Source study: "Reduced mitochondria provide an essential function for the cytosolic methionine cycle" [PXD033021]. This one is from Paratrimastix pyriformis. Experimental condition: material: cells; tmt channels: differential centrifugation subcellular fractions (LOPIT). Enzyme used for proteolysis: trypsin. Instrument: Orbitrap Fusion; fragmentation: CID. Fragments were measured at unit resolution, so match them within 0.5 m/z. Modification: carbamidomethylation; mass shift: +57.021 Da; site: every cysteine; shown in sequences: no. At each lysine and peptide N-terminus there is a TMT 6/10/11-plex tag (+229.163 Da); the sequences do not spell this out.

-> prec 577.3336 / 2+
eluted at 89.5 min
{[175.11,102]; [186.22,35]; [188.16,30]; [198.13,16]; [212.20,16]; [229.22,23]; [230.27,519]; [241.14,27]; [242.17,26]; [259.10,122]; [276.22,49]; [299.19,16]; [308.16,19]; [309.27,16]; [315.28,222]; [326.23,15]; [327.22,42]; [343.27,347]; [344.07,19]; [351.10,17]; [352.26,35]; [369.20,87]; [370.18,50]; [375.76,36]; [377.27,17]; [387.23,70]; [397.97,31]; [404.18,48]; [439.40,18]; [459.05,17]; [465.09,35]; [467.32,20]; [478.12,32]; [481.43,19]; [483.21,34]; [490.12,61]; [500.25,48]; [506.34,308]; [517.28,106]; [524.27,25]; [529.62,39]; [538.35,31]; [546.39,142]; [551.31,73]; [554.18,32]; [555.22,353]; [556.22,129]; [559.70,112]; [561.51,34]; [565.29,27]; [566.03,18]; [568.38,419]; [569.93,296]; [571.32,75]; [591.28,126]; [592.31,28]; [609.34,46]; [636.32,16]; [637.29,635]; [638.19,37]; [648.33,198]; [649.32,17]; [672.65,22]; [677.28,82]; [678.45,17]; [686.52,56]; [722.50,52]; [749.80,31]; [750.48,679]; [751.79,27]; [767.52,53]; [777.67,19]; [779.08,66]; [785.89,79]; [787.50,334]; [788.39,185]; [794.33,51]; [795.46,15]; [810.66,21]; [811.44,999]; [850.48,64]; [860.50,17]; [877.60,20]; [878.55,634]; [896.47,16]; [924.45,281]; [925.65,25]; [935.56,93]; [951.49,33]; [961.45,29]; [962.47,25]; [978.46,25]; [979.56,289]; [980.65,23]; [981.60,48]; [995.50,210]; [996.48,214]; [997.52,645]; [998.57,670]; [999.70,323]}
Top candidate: LYMLQTR (confidence 99%)
Mods: only the fixed ones
Precursor mass error: -0.1 ppm
Explained intensity: 45%
Bond coverage: 6 of 6
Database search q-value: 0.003
Source protein: Pyruvate, phosphate dikinase (PPDK, A0SNX6)
Position in protein: 325-331
Organism: Paratrimastix pyriformis
Neutral mass: 1152.653 Da
Order not fixed by the main ion series: none
Marked peaks:
y1	175.11
y4^2 or y2-NH3	259.10
y2	276.22
a1	315.28
b1	343.27
y3-NH3	387.23
y3	404.18
b2	506.34
y4	517.28
precursor-H2O^2	568.38
a3	609.34
b3	637.29
b3 isotope	638.19
y5	648.33
y5 isotope	649.32
a4	722.50
b4	750.48
y6	811.44
a5	850.48
b5	878.55
b6	979.56
b6 isotope	980.65